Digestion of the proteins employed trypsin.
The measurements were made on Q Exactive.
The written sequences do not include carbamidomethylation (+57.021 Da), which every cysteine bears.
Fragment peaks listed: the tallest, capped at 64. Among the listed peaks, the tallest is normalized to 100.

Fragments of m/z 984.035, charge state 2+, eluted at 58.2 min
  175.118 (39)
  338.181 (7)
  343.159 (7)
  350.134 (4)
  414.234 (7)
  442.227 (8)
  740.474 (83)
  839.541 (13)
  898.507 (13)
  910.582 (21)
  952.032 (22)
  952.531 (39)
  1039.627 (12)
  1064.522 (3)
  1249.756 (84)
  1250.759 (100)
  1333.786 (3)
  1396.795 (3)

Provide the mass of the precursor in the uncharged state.
1966.055 Da = 2 × (m/z − 1.00728).

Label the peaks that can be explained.
175.118 -> y1 +R; 740.474 -> y6; 839.541 -> y7 +V; 910.582 -> y8 +A; 1039.627 -> y9 +E; 1249.756 -> y11 +PL; 1396.795 -> y12 +M(ox); 343.159 -> b4; 442.227 -> b5 +V; 1064.522 -> b11-CH4SO; 414.234 -> a5; 952.032 -> p-CH4SO²⁺; 952.531 -> p-CH4SO²⁺ 13C; 1250.759 -> y11 13C

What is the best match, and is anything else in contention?
GDLGVEM(ox)PLEAVPLVQKR, very high